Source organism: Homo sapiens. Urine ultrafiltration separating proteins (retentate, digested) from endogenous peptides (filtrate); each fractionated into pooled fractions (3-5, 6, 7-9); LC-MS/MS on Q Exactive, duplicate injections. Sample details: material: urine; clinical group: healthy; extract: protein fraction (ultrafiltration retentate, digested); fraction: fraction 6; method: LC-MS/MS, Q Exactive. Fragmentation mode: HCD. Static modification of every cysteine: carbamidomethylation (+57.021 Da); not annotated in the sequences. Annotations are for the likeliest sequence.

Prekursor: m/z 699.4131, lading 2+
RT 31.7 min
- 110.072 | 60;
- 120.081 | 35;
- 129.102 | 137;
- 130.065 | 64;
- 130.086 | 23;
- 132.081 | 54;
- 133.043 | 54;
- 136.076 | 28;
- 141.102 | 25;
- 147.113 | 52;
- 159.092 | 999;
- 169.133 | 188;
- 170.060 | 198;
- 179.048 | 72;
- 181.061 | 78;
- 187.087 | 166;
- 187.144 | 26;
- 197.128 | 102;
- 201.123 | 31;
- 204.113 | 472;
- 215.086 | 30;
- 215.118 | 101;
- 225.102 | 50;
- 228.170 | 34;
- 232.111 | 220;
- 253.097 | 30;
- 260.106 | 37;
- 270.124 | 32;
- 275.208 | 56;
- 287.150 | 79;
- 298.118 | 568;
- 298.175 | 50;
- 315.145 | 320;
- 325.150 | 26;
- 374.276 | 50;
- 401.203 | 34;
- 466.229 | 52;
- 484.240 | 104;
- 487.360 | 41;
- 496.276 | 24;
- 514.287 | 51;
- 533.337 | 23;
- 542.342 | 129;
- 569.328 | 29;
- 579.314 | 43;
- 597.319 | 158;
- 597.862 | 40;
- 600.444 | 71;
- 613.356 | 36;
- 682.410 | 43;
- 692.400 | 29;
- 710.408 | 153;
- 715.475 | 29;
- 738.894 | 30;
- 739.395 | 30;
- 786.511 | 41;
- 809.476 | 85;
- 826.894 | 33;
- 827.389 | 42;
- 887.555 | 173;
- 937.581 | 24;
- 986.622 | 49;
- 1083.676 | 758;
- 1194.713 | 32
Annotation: 147.113 y1 +K | 275.208 y2 +K | 374.276 y3 +V | 487.360 y4 +I | 600.444 y5 +L | 715.475 y6 +D | 786.511 y7 +A | 887.555 y8 +T | 986.622 y9 +V | 1083.676 y10 +P | 542.342 y10²⁺ | 315.145 b2 +WQ | 129.102 y1-H2O | 130.086 y1-NH3 | 533.337 y10-H2O²⁺ | 1194.713 y11-NH3 | 597.862 y11-NH3²⁺ | 298.118 b2-NH3 | 287.150 a2 | 169.133 int. PV-CO | 197.128 int. PV | 201.123 int. VT | 228.170 int. VK | 298.175 int. PVT | 401.203 int. TADL | 484.240 int. PVTAD | 159.092 W immonium
Candidates, best first:
1) WQPVTADLIVKK, probability 0.99
Calculated mass: 1396.8078 Da | Precursor error: +2.7 ppm | Share of listed intensity explained: 61% | Measured neutral mass: 1396.812 Da | Residues the ladder does not order: W1-Q2